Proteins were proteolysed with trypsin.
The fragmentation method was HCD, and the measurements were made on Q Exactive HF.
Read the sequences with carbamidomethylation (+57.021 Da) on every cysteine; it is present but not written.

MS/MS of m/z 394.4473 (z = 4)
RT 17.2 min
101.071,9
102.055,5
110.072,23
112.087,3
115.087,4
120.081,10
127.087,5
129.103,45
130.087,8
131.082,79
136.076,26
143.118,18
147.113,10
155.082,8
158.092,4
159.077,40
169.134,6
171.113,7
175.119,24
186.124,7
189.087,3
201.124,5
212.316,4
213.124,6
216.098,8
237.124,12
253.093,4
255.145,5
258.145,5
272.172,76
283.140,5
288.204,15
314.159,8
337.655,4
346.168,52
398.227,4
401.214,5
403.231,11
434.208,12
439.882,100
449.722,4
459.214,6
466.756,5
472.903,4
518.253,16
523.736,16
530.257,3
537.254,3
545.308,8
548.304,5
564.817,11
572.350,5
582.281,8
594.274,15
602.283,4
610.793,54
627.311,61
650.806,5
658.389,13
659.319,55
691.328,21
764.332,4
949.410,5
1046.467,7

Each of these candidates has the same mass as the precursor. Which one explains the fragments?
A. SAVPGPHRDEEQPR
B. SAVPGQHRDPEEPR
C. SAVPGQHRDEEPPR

B fits best.

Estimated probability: 99%
Peak assignments: y11+++ = 439.88; a2 = 131.08; y2 = 272.17; y5 = 627.31; y11++ = 659.32; y10++ = 610.79; b2 = 159.08; y1 = 175.12; immonium H = 110.07; int. PGQHRD = 691.33; int. AV-CO = 143.12; y8++ = 518.25; immonium Q = 101.07; y9++ = 582.28; int. PG = 155.08; y5++ = 314.16; int. AV = 171.11; y3 = 401.21; y2-NH3 = 255.15; immonium E = 102.06; int. PG-CO = 127.09; int. PGQ = 283.14; y11-NH3++ = 650.81; b3 = 258.15; y7++ = 449.72; y1-NH3 = 158.09; y10-NH3++ = 602.28; y12+++ = 472.90; immonium R-NH3 = 112.09; int. QHRD = 537.25; y4 = 530.26